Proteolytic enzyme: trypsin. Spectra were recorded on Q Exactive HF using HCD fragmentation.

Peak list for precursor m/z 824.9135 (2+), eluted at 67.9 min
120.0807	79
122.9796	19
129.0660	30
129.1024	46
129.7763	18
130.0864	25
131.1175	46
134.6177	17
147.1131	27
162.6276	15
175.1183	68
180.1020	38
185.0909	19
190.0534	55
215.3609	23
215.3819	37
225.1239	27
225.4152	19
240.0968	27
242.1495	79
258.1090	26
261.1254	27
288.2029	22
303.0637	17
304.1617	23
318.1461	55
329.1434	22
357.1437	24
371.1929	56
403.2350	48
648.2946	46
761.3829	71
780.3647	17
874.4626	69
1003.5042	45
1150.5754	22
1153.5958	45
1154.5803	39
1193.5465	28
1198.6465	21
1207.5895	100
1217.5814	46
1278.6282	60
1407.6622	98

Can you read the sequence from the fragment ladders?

Precursor m/z 824.9135, charge 2+, neutral mass 1647.812 Da.

y series (read from the C-terminus; start 19.018, water plus a proton):
y1 175.1183: +156.1005 = R
y2 304.1617: +129.0434 = E
y(n) 648.2946: +344.1329 = an open gap
y(n) 761.3829: +113.0883 = L/I
y(n) 874.4626: +113.0797 = L/I
y(n) 1003.5042: +129.0416 = E
y(n) 1150.5754: +147.0712 = F
y(n) 1207.5895: +57.0141 = G
y(n) 1278.6282: +71.0387 = A
y(n) 1407.6622: +129.0340 = E
Interval from the last y ion to the full peptide (MH+): 241.16 = possibly L/I + Q (order not shown)

b series read N-terminus first; origin at a proton (1.007):
b2 242.1495: +241.1422 = possibly L/I + Q (order not shown)
b3 371.1929: +129.0434 = E

The steps fix [gap 241.1422]EAGFELL[gap 344.1329]ER, where a mass stands for residues that they leave open. I and L are not distinguished.

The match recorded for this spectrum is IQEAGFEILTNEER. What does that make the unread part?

241.1422 = IQ (calculated 241.143)
344.1329 = TNE (calculated 344.133)
Calculated mass 1647.810 Da; observed 1647.812 Da.

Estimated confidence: 0.99
Interpreted peaks: {"imm(F)": 120.08, "AG internal": 129.07, "y1": 175.12, "b2-NH3": 225.12, "QE-H2O internal": 240.10, "b2": 242.15, "QE internal": 258.11, "y2": 304.16, "QEA internal": 329.14, "b3": 371.19, "y5": 648.29, "y6": 761.38, "y7": 874.46, "y8": 1003.50, "y9": 1150.58, "y10": 1207.59, "y11": 1278.63, "y12": 1407.66}